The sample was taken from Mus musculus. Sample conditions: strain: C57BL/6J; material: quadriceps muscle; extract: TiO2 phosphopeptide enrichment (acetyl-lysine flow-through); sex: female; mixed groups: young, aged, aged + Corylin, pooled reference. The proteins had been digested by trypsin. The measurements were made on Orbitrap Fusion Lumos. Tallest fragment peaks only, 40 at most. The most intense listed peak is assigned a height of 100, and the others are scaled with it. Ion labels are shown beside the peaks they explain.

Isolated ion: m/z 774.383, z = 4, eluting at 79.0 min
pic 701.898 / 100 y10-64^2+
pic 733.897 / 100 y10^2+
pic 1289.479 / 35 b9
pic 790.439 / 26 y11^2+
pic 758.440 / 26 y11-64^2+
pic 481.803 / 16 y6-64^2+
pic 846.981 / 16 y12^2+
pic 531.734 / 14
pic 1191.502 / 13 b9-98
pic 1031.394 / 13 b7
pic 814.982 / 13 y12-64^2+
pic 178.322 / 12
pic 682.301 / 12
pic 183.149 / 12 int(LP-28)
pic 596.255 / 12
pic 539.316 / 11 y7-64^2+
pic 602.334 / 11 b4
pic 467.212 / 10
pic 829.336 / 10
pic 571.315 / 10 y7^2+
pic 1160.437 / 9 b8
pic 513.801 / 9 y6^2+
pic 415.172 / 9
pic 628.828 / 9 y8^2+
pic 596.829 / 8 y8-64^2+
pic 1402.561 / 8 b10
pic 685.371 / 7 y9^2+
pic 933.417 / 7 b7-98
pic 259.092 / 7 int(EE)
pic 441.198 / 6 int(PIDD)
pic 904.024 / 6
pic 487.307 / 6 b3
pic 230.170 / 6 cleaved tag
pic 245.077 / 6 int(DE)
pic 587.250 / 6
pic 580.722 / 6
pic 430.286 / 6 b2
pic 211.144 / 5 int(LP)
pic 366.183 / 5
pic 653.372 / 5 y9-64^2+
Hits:
#1 [TMT6plex]-SLGDM[Oxidation]S[Phospho]DEELLLPIDDYLAM[Oxidation]K[TMT6plex]R 55%
#2 [TMT6plex]-S[Phospho]LGDM[Oxidation]SDEELLLPIDDYLAM[Oxidation]K[TMT6plex]R 45%
The peaks do not settle the modification site.
Source protein: Titin (Ttn, A2ASS6) | Position in protein: 33875-33896 | Species: Mus musculus